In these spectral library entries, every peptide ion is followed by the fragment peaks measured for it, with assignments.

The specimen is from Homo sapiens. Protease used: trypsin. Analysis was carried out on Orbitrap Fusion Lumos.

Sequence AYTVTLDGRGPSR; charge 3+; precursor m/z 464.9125
102.055=5%
110.071=3%
120.081=14%
129.066=3%
129.103=21%
130.086=3%
136.076=51% <Imm-Y>
147.113=7%
173.092=3%
173.129=14% <int(TV-CO)>
175.120=8% <y1+>
178.361=4%
183.113=3% <int(TV-H2O)>
187.144=3% <int(TL-CO)>
201.123=7% <int(TV)>
207.113=49% <a2+>
215.139=3% <int(TL)>
216.098=8%
235.109=13% <b2+>
275.208=6%
315.135=3%
315.178=49% <y6++>
318.144=5% <b3-H2O+>
336.154=3% <b3+>
343.016=8%
344.015=3%
358.239=3%
359.029=5%
359.204=3% <y3+>
360.030=6%
361.027=29%
372.692=5% <y7++>
389.220=3%
416.226=3% <y4+>
424.234=3%
429.232=5% <y8++>
429.555=3%
431.087=21%
435.231=4%
447.117=3%
448.119=4%
458.911=4% <parent-H2O+++>
459.240=5% <parent-NH3+++>
472.285=4%
479.758=38% <y9++>
489.341=8%
501.259=3%
529.292=35% <y10++>
557.804=4%
570.812=7% <y11-H2O++>
579.816=100% <y11++>
584.808=15%
585.300=8%
588.407=5%
589.825=3%
602.391=3%
612.327=3% <y6-NH3+>
652.341=7% <y12-H2O++>
659.265=3%
661.344=6% <y12++>
727.345=6% <y7-NH3+>
735.477=5%
941.489=7% <y9-NH3+>
978.563=4%
Match probability: 0.99